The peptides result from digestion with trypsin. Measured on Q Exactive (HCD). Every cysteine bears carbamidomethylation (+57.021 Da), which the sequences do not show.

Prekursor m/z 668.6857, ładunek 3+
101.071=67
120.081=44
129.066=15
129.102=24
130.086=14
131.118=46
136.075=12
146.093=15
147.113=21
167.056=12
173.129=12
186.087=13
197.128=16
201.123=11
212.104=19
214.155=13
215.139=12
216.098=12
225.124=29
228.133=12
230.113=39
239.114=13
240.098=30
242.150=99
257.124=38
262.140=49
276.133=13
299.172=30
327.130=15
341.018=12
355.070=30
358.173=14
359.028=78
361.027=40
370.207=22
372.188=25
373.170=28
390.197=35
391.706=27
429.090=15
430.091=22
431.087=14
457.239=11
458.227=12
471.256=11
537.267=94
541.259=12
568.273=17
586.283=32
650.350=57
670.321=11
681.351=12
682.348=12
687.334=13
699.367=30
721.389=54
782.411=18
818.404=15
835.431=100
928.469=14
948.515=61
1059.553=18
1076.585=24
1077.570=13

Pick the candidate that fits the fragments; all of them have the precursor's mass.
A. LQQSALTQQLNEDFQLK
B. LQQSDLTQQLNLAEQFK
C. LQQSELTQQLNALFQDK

The answer is C.

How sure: 99%
Explained peaks: 147.113: y1 | 262.140: y2 | 390.197: y3 | 537.267: y4 | 650.350: y5 | 721.389: y6 | 835.431: y7 | 948.515: y8 | 242.150: b2 | 370.207: b3 | 457.239: b4 | 586.283: b5 | 699.367: b6 | 928.469: b8 | 129.102: y1-H2O | 130.086: y1-NH3 | 372.188: y3-H2O | 373.170: y3-NH3 | 818.404: y7-NH3 | 1059.553: y9-NH3 | 225.124: b2-NH3 | 568.273: b5-H2O | 681.351: b6-H2O | 782.411: b7-H2O | 214.155: a2 | 186.087: internal NA | 197.128: internal LT-H2O | 212.104: internal TQ-H2O | 215.139: internal LT | 216.098: internal QS | 228.133: internal LN | 230.113: internal TQ | 257.124: internal QQ | 276.133: internal FQ | 299.172: internal LNA | 358.173: internal TQQ | 458.227: internal QSEL | 471.256: internal LTQQ | 101.071: imm(Q) | 120.081: imm(F)